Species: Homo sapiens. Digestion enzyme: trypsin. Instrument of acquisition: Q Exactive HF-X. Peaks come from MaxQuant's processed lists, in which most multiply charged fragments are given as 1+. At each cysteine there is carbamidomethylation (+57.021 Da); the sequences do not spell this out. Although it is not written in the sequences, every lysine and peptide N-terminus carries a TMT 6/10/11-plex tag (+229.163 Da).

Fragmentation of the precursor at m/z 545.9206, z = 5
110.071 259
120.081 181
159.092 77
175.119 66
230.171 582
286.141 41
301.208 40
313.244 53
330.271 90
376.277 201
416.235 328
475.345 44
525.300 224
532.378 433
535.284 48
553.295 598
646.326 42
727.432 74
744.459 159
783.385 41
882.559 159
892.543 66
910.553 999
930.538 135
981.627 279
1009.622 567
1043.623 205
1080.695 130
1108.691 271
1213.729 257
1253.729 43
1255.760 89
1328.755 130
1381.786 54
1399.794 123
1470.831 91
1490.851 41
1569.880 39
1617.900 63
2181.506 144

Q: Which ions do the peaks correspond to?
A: immonium H = 110.07, immonium F = 120.08, immonium W = 159.09, y1+ = 175.12, intact tag = 230.17, internal DGI = 286.14, b1+ = 301.21, b2+ = 416.24, a3+ = 525.30, y2+ = 532.38, b3-H2O+ = 535.28, b3+ = 553.30, y4-NH3+ = 727.43, y4+ = 744.46, a4+ = 882.56, b4-H2O+ = 892.54, b4+ = 910.55, y5+ = 930.54, a5+ = 981.63, b5+ = 1009.62, y6+ = 1043.62, a6+ = 1080.70, b6+ = 1108.69, y8+ = 1213.73, b7+ = 1255.76, y9+ = 1328.76, y10-H2O+ = 1381.79, y10+ = 1399.79, y11+ = 1470.83, b11+ = 1569.88, y12+ = 1617.90

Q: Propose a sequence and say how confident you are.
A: AN(+0.98)HKVVFAADGILWPDKR
Chance of being right: 0.99

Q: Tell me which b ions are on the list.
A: b1, b2, b3, b4, b5, b6, b7 and b11.